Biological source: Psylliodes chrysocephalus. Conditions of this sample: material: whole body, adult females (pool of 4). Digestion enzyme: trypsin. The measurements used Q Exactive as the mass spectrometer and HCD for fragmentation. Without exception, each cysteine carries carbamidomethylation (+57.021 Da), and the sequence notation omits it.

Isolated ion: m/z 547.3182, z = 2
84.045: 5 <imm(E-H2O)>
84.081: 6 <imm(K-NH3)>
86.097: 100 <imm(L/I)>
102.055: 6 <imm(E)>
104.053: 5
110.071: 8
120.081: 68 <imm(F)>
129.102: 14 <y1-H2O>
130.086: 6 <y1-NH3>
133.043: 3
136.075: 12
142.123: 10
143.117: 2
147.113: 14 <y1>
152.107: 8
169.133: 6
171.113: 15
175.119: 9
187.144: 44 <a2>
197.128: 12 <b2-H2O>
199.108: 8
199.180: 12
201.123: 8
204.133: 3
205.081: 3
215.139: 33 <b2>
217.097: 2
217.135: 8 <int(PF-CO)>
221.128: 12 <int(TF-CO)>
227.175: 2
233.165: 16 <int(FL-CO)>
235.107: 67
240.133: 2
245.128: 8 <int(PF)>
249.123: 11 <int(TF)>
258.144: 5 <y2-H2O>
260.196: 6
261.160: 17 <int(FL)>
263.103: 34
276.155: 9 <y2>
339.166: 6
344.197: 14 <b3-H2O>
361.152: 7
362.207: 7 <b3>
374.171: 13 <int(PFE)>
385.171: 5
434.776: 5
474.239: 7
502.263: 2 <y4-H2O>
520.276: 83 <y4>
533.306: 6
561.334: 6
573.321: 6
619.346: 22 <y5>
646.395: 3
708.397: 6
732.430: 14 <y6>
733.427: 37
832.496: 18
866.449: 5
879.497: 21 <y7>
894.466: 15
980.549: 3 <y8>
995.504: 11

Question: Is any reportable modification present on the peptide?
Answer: No modifications to list.

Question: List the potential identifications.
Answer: LTFLVPFEK
Chance of being right: 99%
Could also be: none

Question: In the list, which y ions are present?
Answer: y1, y2, y4, y5, y6, y7 and y8.

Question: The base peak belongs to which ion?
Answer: At m/z 86.097 the ion is imm(L/I), which denotes the immonium ion of leucine or isoleucine.

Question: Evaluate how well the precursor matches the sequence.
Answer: Calculated m/z: 547.3182; error: -0.1 ppm.